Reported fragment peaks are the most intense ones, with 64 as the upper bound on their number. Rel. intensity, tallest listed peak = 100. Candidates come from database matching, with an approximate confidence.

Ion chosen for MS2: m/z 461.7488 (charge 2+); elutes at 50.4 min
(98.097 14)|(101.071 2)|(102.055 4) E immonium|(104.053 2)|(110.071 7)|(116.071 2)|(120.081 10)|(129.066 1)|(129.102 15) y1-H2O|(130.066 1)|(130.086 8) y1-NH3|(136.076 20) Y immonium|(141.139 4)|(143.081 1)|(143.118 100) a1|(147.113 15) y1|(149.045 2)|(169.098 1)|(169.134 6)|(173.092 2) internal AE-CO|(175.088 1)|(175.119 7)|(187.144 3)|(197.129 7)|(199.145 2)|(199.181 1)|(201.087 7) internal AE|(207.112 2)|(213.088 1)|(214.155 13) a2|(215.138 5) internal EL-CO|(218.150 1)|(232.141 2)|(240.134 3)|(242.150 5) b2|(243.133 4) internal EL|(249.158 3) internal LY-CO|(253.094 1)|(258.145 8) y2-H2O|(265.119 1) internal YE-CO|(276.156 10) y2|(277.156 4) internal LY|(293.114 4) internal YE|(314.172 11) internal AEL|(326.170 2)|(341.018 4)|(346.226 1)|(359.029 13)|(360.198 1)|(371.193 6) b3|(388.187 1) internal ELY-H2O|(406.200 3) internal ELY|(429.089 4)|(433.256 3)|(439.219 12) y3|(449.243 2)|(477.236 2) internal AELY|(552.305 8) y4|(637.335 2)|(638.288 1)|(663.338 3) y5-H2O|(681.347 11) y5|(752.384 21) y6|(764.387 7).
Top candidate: (cam)-IAELYEK (confidence 90%)
PTMs: carbamidomethylation on the N-terminus
Formula: C42H67N9O14
Theoretical neutral mass: 921.4807 Da
Mass error: +2.5 ppm
Backbone bonds with an ion: 6 of 6
Measured neutral mass: 921.483 Da
Order taken from the database: none

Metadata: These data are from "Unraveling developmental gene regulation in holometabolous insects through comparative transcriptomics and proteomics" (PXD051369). The material is from Bombyx mori. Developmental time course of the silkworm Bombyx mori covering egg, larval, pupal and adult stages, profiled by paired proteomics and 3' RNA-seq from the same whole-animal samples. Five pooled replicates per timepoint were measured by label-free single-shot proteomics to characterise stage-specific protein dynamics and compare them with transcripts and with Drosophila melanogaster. Conditions of this sample: material: whole animal; time: egg, freshly laid (white); stage: egg. Digestion protease: trypsin. The peptide ions were fragmented by HCD; the mass spectrometer was Orbitrap Exploris 480.